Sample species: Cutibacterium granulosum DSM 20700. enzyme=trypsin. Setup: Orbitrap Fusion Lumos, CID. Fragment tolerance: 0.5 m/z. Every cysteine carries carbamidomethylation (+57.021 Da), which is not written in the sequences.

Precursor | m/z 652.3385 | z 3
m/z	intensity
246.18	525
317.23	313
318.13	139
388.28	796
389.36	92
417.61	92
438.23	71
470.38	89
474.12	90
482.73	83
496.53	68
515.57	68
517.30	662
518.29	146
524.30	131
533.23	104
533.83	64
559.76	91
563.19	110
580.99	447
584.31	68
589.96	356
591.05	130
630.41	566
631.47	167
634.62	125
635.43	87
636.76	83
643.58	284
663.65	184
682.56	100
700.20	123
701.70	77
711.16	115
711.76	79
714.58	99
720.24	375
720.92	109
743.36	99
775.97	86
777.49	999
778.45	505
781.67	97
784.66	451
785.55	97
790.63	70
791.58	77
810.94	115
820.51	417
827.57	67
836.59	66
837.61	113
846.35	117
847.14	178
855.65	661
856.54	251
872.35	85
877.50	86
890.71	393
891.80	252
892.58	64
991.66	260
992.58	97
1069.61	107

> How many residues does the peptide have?
The peptide is 19 residues long.

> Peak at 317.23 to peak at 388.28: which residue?
The separation is 71.05, consistent with alanine (A) at residue mass 71.04.

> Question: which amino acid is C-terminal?
R (arginine).

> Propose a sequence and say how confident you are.
GHQDPGATSLTLFIEAAAR
Est. probability: 0.99

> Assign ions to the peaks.
mz,ion
777.49,y7
388.28,y4
517.30,y5
855.65,b17(2+)
630.41,y6
246.18,y2
778.45,y7 M+1
784.66,b15(2+)
580.99,b12-H2O(2+)
890.71,y8 or b18(2+)
720.24,b14(2+)
589.96,b12(2+)
317.23,y3
991.66,y9
663.65,b13(2+)
631.47,y6 M+1
524.30,b11-H2O(2+)
711.16,y14(2+) or b14-H2O(2+)
810.94,b16-H2O(2+)
533.23,b11(2+)
682.56,y13(2+)
992.58,y9 M+1
389.36,y4 M+1
482.73,b10(2+)
438.23,b4
496.53,y9(2+)

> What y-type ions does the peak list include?
y2, y3, y4, y5, y6, y7, y9 and y13.